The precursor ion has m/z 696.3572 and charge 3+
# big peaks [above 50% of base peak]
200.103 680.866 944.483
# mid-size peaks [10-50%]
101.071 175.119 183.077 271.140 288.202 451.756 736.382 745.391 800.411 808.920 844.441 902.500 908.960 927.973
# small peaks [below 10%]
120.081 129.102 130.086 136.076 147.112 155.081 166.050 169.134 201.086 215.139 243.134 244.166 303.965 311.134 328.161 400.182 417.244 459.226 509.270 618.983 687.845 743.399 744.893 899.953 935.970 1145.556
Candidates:
  AQAEAQQPVFN[Deamidated]TLRDELR - very high
Chemical formula: C89H143N27O31; Theoretical neutral mass: 2086.0443 Da; Precursor mass error: +2.6 ppm; Share of listed intensity explained: 86%; Backbone bonds with an ion: 11 of 17; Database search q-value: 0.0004
Fragment matches: imm(Q) at 101.071; imm(F) at 120.081; y1 at 175.119; b2-NH3 at 183.077; b2 at 200.103; AE internal at 201.086; TL internal at 215.139; EL internal at 243.134; b3 at 271.140; y2 at 288.202; AQQ internal at 328.161; b4 at 400.182; y3 at 417.244; y7 2+ at 451.756; PVFN[Deamidated] internal at 459.226; y8 2+ at 509.270; y11 2+ at 680.866; y12-NH3 2+ at 736.382; y12 2+ at 744.893; y12 2+ isotope at 745.391; y13-NH3 2+ at 800.411; y13 2+ at 808.920; y14 2+ at 844.441; y15-H2O 2+ at 899.953; y7 at 902.500; y15 2+ at 908.960; y16-NH3 2+ at 935.970; y16 2+ at 944.483

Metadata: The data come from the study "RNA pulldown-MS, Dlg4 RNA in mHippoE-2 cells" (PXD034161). The sample material stems from Mus musculus. Experimental condition: strain: mHippoE-2; material: hippocampal cell line lysate; extract: RNA pulldown, streptavidin-agarose, biotin elution. Peptides were generated by digestion with trypsin. Instrument used: Q Exactive HF.